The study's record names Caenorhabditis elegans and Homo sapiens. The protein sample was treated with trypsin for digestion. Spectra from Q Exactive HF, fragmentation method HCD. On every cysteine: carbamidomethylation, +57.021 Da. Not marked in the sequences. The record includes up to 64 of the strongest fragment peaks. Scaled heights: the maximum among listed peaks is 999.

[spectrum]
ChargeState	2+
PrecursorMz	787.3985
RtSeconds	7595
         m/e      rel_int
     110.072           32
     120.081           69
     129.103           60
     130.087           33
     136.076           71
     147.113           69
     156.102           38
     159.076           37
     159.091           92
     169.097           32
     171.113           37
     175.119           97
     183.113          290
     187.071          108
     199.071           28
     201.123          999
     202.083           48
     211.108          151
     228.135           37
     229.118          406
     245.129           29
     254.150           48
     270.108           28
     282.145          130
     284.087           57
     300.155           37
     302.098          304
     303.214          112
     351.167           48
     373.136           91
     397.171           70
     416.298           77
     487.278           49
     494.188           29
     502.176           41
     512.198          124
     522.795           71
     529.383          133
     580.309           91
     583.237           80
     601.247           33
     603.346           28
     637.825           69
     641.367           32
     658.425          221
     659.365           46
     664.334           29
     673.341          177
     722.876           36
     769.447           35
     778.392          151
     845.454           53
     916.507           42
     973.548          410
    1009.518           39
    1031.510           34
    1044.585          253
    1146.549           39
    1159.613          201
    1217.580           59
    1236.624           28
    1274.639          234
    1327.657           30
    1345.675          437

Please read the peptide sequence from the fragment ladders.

At charge 2+, a precursor m/z of 787.3985 gives a neutral mass of 1572.782 Da.

From a start of water plus a proton (19.018), the y ions read from the C-terminal end:
y1 147.113: +128.095 = K
y2 303.214: +156.101 = R
y3 416.298: +113.084 = L/I
y4 529.383: +113.085 = L/I
y5 658.425: +129.042 = E
y7 973.548: +315.123 = possibly E + W
y8 1044.585: +71.037 = A
y9 1159.613: +115.028 = D
y10 1274.639: +115.026 = D
y11 1345.675: +71.036 = A
The last y ion falls 228.11 short of MH+, which corresponds to possibly D + L/I, or E + V

Reading from the N-terminal end, the b series starts at a proton (1.007):
b2 229.118: +228.111 = possibly D + L/I, or E + V, or M + P
b3 300.155: +71.037 = A
b 601.247: +301.092 = possibly D + W

So far the sequence reads {228.111}ADDA{315.123}ELLRK, with masses in place of the unread parts. I and L are not distinguished.

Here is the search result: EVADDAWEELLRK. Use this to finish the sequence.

The gap of 228.111 is EV, calculated 228.111.
The gap of 315.123 is WE, calculated 315.122.
Whole peptide: calculated 1572.778 Da, measured 1572.782.

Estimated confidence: 99%
Fragment assignments: 129.103 y1-H2O, 130.087 y1-NH3, 147.113 y1, 159.076 int. AD-CO, 159.091 immonium W, 171.113 int. VA, 187.071 int. AD, 201.123 a2, 211.108 b2-H2O, 229.118 b2, 282.145 b3-H2O, 300.155 b3, 302.098 int. ADD, 303.214 y2, 373.136 int. ADDA, 397.171 b4-H2O, 416.298 y3, 487.278 y7^2, 512.198 b5-H2O, 522.795 y8^2, 529.383 y4, 580.309 y9^2, 583.237 b6-H2O, 601.247 b6, 637.825 y10^2, 658.425 y5, 664.334 y11-H2O^2, 673.341 y11^2, 722.876 y12^2, 778.392 p-H2O^2, 973.548 y7, 1044.585 y8, 1159.613 y9, 1274.639 y10, 1327.657 y11-H2O, 1345.675 y11